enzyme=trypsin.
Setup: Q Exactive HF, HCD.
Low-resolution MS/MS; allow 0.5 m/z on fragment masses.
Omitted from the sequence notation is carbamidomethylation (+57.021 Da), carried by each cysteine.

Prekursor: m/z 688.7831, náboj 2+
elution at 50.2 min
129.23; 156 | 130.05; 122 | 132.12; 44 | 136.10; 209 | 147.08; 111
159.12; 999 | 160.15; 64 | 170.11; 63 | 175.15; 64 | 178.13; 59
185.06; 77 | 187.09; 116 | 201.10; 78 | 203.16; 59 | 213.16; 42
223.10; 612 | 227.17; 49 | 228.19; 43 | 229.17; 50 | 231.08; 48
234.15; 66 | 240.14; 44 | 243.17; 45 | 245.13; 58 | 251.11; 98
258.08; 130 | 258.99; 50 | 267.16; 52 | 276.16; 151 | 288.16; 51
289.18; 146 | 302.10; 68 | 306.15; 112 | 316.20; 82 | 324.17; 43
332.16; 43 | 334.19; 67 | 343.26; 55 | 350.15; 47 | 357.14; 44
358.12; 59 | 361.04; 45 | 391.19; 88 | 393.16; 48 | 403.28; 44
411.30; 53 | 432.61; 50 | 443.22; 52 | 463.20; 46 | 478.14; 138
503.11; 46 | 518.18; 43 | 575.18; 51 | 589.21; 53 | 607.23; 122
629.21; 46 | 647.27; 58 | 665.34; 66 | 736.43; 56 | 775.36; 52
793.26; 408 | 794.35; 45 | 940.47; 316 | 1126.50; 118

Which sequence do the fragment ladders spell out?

Converting the precursor at m/z 688.7831 (2+) to neutral mass gives 1375.552 Da.

y series read C-terminus first; origin at water plus a proton (19.018):
y1 147.08: +128.06 = K/Q
y2 276.16: +129.08 = E
y3 391.19: +115.03 = D
y4 478.14: +86.95 = S
y5 607.23: +129.09 = E
y6 736.43: +129.20 = E
y7 793.26: +56.83 = G
y8 940.47: +147.21 = F
y9 1126.50: +186.03 = W
Last y -> MH+ (whole peptide): 250.06 = possibly H + L/I, or S + Y

Together the steps give {250.06}WFGEESDE(K/Q), with each open stretch written as its mass.

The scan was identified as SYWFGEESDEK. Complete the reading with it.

250.06 Da is SY, whose residues add up to 250.095.
The whole peptide comes to 1375.557 Da, against 1375.552 measured.

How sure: firm, 99%
Fragment annotation: y1-H2O+ (129.23); immonium Y (136.10); y1+ (147.08); immonium W (159.12); a2+ (223.10); b2+ (251.11); y2-H2O+ (258.08); y2+ (276.16); y3+ (391.19); y4+ (478.14); y5-H2O+ (589.21); y5+ (607.23); y6+ (736.43); y7-H2O+ (775.36); y7+ (793.26); y7+ isotope (794.35); y8+ (940.47); y9+ (1126.50)